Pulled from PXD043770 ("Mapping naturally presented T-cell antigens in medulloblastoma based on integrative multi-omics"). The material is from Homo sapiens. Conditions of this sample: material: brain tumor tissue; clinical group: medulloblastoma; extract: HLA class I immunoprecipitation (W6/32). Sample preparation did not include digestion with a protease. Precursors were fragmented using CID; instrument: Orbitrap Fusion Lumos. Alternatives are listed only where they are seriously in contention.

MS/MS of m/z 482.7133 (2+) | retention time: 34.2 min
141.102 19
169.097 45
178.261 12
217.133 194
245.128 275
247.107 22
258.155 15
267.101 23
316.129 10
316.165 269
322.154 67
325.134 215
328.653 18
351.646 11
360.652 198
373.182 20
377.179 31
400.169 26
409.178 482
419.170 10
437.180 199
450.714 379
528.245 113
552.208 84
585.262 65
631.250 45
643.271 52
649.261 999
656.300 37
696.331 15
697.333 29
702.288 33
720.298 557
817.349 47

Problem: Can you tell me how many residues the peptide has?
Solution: It contains 8 residues.

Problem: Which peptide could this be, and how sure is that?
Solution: FPAPDDRM[Oxidation]
P(correct): 99%
Other candidates: none found

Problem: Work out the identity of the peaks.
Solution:
ion	m/z
int(PA-CO)	141.102
int(PA)	169.097
a2	217.133
b2	245.128
y2-CH4SO	258.155
y5-H2O 2+	316.129
b3	316.165
y2	322.154
y5 2+	325.134
y6-CH4SO 2+	328.653
y6-H2O 2+	351.646
y6 2+	360.652
y3-CH4SO	373.182
y7-CH4SO 2+	377.179
y7-H2O 2+	400.169
y7 2+	409.178
y3-H2O	419.170
y3	437.180
precursor-CH4SO 2+	450.714
b5	528.245
y4	552.208
y5-CH4SO	585.262
y5-H2O	631.250
b6	643.271
y5	649.261
y6-CH4SO	656.300
y6-H2O	702.288
y6	720.298
y7	817.349